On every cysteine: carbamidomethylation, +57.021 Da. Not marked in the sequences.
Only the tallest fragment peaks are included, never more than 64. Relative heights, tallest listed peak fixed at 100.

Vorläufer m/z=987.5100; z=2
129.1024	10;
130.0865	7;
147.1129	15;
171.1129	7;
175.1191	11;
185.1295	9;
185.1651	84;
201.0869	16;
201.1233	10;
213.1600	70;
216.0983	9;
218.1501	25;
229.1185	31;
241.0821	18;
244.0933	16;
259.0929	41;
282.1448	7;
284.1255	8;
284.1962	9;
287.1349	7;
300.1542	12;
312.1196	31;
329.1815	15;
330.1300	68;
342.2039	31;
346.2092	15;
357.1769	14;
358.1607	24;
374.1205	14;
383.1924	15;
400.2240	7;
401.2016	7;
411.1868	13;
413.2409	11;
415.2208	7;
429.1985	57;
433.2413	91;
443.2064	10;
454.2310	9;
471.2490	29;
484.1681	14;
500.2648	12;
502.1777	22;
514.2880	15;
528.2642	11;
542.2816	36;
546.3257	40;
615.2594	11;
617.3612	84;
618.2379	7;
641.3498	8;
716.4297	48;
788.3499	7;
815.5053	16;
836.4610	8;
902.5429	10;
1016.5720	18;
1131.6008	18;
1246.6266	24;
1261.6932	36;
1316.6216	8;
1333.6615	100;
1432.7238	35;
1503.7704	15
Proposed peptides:
1. IVEEAVSDDNSVVALSQAK, probability 90%
Elemental formula: C83H140N22O33 | Theoretical neutral mass: 1972.9953 Da | Precursor mass error: +5.1 ppm | Intensity explained: 81% | Bond coverage: 16 of 18 | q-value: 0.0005 | Precursor neutral mass: 1973.005 Da | Specificity: one end was not made by the enzyme | Order taken from the database: I1-V2, N10-S11
What each peak is: [(129.1024, "y1-18"), (130.0865, "y1-17"), (147.1129, "y1"), (171.1129, "internal-AV"), (185.1295, "internal-AL"), (185.1651, "a2"), (201.0869, "internal-EA"), (201.1233, "y2-17"), (213.1600, "b2"), (216.0983, "internal-SQ"), (218.1501, "y2"), (229.1185, "internal-VE"), (241.0821, "internal-EE-18"), (259.0929, "internal-EE"), (282.1448, "internal-EAV-18"), (284.1962, "internal-VAL"), (287.1349, "internal-SQA"), (300.1542, "internal-EAV"), (312.1196, "internal-EEA-18"), (329.1815, "y3-17"), (330.1300, "internal-EEA"), (342.2039, "b3"), (346.2092, "y3"), (358.1607, "internal-VEE"), (429.1985, "internal-VEEA"), (433.2413, "y4"), (471.2490, "b4"), (514.2880, "a5"), (542.2816, "b5"), (546.3257, "y5"), (617.3612, "y6"), (641.3498, "b6"), (716.4297, "y7"), (815.5053, "y8"), (1016.5720, "y10"), (1131.6008, "y11"), (1246.6266, "y12"), (1316.6216, "y13-17"), (1333.6615, "y13"), (1432.7238, "y14"), (1503.7704, "y15")]

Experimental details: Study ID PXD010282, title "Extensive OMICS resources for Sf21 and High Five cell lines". Species in the dataset: Spodoptera frugiperda and Trichoplusia ni. Experimental condition: strain: Sf21; material: cells; extract: tryptic peptides, high pH reversed-phase prefractionated; method: MaxQuant Andromeda peak list, HCD FTMS. The proteins had been digested by trypsin. Fragment peaks have been charge-reduced to 1+ wherever their charge could be determined.